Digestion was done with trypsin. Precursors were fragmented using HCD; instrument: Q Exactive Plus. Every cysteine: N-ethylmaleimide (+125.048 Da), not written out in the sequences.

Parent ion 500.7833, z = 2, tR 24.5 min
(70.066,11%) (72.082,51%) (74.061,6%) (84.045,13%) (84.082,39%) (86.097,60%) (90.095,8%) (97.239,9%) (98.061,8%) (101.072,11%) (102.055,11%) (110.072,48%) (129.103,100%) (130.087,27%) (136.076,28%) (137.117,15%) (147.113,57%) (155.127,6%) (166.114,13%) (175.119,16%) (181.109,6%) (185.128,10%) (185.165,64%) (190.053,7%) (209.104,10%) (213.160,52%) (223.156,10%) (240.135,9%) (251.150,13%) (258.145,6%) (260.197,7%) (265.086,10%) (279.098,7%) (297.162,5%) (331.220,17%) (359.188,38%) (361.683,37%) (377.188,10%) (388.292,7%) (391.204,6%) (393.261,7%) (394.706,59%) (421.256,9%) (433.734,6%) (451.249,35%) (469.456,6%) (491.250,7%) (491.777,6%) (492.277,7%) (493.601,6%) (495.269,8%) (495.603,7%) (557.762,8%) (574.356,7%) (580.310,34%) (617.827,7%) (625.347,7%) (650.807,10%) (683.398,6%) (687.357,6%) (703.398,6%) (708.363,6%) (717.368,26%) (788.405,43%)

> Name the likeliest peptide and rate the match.
VLAHGFTQK 0.99

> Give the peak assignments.
72.082 immonium V
74.061 immonium T
84.045 immonium Q-NH3
84.082 immonium K-NH3
86.097 immonium L/I
101.072 immonium Q
110.072 immonium H
129.103 y1-H2O
130.087 y1-NH3
147.113 y1
181.109 int AH-CO
185.128 int LA
185.165 a2
209.104 int AH
213.160 b2
258.145 y2-NH3
359.188 y6²⁺
393.261 a4
394.706 y7²⁺
421.256 b4
451.249 y8²⁺
491.777 parent-H2O²⁺
492.277 parent-H2O²⁺+i
580.310 y5
625.347 b6
717.368 y6
788.405 y7